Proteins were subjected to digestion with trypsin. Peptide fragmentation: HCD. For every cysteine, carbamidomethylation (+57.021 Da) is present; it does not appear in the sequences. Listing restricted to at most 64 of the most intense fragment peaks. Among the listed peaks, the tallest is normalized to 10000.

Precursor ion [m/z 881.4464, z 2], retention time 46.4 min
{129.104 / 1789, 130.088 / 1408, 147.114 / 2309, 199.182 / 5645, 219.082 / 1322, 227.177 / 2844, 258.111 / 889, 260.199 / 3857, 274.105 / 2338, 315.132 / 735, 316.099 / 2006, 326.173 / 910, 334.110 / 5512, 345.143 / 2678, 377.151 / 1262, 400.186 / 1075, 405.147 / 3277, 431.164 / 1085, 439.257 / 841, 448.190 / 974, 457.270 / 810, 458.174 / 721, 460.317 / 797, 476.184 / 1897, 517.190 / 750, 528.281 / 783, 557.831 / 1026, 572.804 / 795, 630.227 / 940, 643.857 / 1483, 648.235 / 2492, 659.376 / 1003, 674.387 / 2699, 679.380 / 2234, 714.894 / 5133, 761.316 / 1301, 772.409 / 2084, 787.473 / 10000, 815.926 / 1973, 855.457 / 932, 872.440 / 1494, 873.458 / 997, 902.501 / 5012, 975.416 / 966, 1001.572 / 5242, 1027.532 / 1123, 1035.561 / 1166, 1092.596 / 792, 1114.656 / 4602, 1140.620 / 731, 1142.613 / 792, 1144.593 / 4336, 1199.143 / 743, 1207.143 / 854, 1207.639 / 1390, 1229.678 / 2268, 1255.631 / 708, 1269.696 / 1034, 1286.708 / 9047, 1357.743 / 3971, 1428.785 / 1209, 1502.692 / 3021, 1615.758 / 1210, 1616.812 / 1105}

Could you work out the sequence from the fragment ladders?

The 2+ precursor at m/z 881.4464 corresponds to a neutral mass of 1760.878 Da.

Starting from water plus a proton (19.018), the y series reads from the C-terminus:
y1 147.114: +128.096 = K
y2 260.199: +113.085 = L/I
y ion 674.387: +414.188 = an unresolved gap
y ion 787.473: +113.086 = L/I
y ion 902.501: +115.028 = D
y ion 1001.572: +99.071 = V
y ion 1114.656: +113.084 = L/I
y ion 1229.678: +115.022 = D
y ion 1286.708: +57.030 = G
y ion 1357.743: +71.035 = A
y ion 1428.785: +71.042 = A
Last y ion to MH+: 333.10 = a gap that may be M(+15.99) + W (this step gives no order)

b series (read from the N-terminus; start 1.007, a proton):
b2 219.082: +218.075 = a gap that may be A + M(+15.99), or M + S (this step gives no order)
b3 334.110: +115.028 = D
b4 405.147: +71.037 = A
b5 476.184: +71.037 = A
b7 648.235: +172.051 = a gap that may be D + G (this step gives no order)
b8 761.316: +113.081 = L/I
b10 975.416: +214.100 = a gap that may be D + V (this step gives no order)
b ion 1502.692: +527.276 = an unresolved gap
MH+ less water exceeds the last b ion by 241.18, corresponding to a gap that may be K + L/I (this step gives no order)

These steps get as far as <218.075>DAAGDLVDL<414.188>LK, leaving the gaps open. Leu and Ile weigh the same, so both are written L.

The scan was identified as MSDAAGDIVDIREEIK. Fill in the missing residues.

218.075: MS, 218.073 by calculation
414.188: REE, 414.186 by calculation
Calculated mass 1760.861 Da; observed 1760.878 Da.

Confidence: 0.99
Fragment annotation: y1 = 147.114 | y2 = 260.199 | y5 = 674.387 | y6 = 787.473 | y7 = 902.501 | y8 = 1001.572 | y9 = 1114.656 | y9^2 = 557.831 | y10 = 1229.678 | y11 = 1286.708 | y11^2 = 643.857 | y12 = 1357.743 | y12^2 = 679.380 | y13 = 1428.785 | y13^2 = 714.894 | y14^2 = 772.409 | y15^2 = 815.926 | b2 = 219.082 | b3 = 334.110 | b4 = 405.147 | b5 = 476.184 | b7 = 648.235 | b8 = 761.316 | b10 = 975.416 | b14 = 1502.692 | y1-H2O = 129.104 | y1-NH3 = 130.088 | b3-H2O = 316.099 | b5-H2O = 458.174 | b7-H2O = 630.227 | a4 = 377.151 | a5 = 448.190 | precursor-H2O^2 = 872.440 | int(DAA) = 258.111 | int(SDA) = 274.105 | int(DAAG) = 315.132 | int(SDAA) = 345.143 | int(IREE) = 528.281